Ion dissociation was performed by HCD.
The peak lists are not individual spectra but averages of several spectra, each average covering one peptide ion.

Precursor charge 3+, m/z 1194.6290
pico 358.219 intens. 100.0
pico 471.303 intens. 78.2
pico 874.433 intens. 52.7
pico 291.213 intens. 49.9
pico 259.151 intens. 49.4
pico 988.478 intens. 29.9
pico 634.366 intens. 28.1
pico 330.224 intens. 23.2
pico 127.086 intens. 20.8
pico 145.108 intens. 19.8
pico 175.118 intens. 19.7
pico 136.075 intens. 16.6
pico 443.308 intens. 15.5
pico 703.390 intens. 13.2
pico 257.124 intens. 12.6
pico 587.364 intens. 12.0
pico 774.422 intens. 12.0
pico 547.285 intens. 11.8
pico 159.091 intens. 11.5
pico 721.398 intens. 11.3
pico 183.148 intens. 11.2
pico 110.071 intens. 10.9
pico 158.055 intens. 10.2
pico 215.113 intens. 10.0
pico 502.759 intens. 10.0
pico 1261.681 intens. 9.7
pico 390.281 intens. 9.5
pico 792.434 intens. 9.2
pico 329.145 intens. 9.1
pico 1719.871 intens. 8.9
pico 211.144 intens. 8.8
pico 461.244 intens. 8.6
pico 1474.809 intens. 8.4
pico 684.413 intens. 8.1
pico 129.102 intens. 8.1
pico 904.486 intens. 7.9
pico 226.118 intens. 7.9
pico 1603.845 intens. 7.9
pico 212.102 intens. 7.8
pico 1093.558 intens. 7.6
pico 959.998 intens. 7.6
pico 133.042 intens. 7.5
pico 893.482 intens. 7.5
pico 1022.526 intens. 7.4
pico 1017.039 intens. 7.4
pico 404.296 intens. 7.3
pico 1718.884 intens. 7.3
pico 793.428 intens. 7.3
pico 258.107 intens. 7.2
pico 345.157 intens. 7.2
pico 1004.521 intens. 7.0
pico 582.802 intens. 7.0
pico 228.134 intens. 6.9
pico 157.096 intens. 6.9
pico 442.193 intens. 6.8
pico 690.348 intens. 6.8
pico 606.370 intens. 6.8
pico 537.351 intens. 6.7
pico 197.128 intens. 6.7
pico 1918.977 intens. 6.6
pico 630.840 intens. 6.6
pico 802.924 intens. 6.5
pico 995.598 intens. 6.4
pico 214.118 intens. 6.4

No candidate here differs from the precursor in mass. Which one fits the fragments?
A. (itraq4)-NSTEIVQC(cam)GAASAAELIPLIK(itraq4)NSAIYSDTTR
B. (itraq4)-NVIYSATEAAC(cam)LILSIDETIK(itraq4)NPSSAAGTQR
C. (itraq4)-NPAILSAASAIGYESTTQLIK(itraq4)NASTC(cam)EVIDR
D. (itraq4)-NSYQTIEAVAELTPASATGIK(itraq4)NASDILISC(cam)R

Answer: B
Match counts for b and y ions: 2 for A, 20 for B, 2 for C and 2 for D.

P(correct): 0.99
Identified fragments:
C(cam) immonium: 133.042
Y immonium: 136.075
intact tag: 145.108
y(1): 175.118
int(NP): 212.102
b(1): 259.151
a(2): 330.224
int(AC(cam)L): 345.157
b(2): 358.219
a(3): 443.308
y(4): 461.244
b(3): 471.303
a(4): 606.370
y(11)²⁺: 630.840
b(4): 634.366
y(7): 690.348
b(5)-H2O: 703.390
b(5): 721.398
b(6)-H2O: 774.422
b(6): 792.434
y(14)-H2O²⁺: 793.428
y(9): 874.433
b(7): 893.482
y(17)²⁺: 959.998
y(10): 988.478
b(8)-H2O: 1004.521
b(8): 1022.526
b(9): 1093.558
y(13): 1474.809
y(14): 1603.845
y(15): 1718.884
y(15)+i: 1719.871
y(17): 1918.977